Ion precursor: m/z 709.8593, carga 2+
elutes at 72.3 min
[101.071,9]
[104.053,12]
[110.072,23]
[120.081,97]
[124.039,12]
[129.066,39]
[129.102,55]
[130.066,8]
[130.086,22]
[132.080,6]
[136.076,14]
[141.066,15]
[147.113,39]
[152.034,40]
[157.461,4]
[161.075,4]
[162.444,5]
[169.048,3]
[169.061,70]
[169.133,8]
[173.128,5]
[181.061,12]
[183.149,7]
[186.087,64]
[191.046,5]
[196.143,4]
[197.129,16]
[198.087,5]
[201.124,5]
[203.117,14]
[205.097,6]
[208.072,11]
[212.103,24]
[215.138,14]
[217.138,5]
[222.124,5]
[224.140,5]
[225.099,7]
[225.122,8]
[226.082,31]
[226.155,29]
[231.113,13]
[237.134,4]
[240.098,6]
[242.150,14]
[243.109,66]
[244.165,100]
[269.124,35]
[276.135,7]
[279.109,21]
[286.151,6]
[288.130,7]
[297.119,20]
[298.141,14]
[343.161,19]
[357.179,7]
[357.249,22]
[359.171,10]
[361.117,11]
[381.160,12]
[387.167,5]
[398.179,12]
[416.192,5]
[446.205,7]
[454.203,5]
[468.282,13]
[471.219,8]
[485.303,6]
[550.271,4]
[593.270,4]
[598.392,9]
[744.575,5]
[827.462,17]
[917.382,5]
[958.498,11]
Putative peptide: GQGAFMNDIQLPK - 0.99
Modifications: none
Chemical formula: C62H99N17O19S
Theoretical neutral mass: 1417.7024 Da
Share of listed intensity explained: 63%
Bonds covered: 9 of 12
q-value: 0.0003
Protein match: inositol-phosphate phosphatase (BG04_3651, A0A0B6AHJ6)
Location: 134-146
Taxon: Priestia megaterium
Peak identities: [(147.113, "y1"), (244.165, "y2"), (357.249, "y3"), (485.303, "y4"), (598.392, "y5"), (827.462, "y7"), (958.498, "y8"), (186.087, "b2"), (243.109, "b3"), (129.102, "y1-H2O"), (130.086, "y1-NH3"), (226.155, "y2-H2O"), (468.282, "y4-NH3"), (169.061, "b2-NH3"), (225.099, "b3-H2O"), (226.082, "b3-NH3"), (297.119, "b4-NH3"), (917.382, "b9-NH3"), (129.066, "internal-GA"), (242.150, "internal-IQ"), (276.135, "internal-GAF"), (343.161, "internal-NDI"), (357.179, "internal-DIQ"), (361.117, "internal-MND"), (471.219, "internal-NDIQ"), (101.071, "imm(Q)"), (104.053, "imm(M)"), (120.081, "imm(F)")]

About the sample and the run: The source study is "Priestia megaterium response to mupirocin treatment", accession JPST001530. Source species: Priestia megaterium NBRC 15308 = ATCC 14581. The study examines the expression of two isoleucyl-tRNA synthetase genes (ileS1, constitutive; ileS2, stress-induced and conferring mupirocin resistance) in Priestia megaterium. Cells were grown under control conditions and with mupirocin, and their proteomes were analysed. Conditions of this sample: strain: NBRC 15308 (ATCC 14581). Proteins were cut into peptides with trypsin. The instrument in this experiment was Q Exactive.